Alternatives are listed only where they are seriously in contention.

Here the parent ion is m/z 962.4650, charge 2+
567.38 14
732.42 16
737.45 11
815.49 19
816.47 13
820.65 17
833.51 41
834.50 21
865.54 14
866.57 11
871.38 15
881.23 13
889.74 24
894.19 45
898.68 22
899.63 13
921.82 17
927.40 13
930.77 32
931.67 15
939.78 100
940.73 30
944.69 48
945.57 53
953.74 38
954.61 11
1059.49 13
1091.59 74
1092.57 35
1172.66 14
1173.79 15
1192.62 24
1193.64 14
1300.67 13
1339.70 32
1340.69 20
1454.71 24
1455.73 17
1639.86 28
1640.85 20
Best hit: HFGKDFTPELQAS[+27.9949]YQK
ID confidence: 85%
Next best: something else - 15%
Theoretical neutral mass: 1922.9163 Da
Precursor mass error: -0.4 ppm
Bonds covered: 10 of 15
From protein: Hemoglobin subunit beta (HBB, P02062)
Position in protein: 117-132
Taxon: Equus caballus
Order taken from the database: G3-K4, P8-E9, A12-Q15
Peak identities:
- 567.38: b5-H2O
- 732.42: b6
- 815.49: b7-H2O
- 820.65: y14++
- 833.51: b7
- 834.50: b7 M+1
- 865.54: y7
- 889.74: b15++
- 894.19: y15++
- 953.74: precursor-H2O++
- 1059.49: b9
- 1091.59: y9
- 1092.57: y9 M+1
- 1172.66: b10
- 1192.62: y10
- 1193.64: y10 M+1
- 1300.67: b11
- 1339.70: y11
- 1340.69: y11 M+1
- 1454.71: y12
- 1455.73: y12 M+1
- 1639.86: y14
- 1640.85: y14 M+1

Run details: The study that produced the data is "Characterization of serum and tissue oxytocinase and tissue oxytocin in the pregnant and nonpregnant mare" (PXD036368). Sample source (organism): Equus caballus. Digestion of the proteins employed trypsin. Instrument: Orbitrap Fusion. The fragment scans are low resolution (about ±0.5 m/z).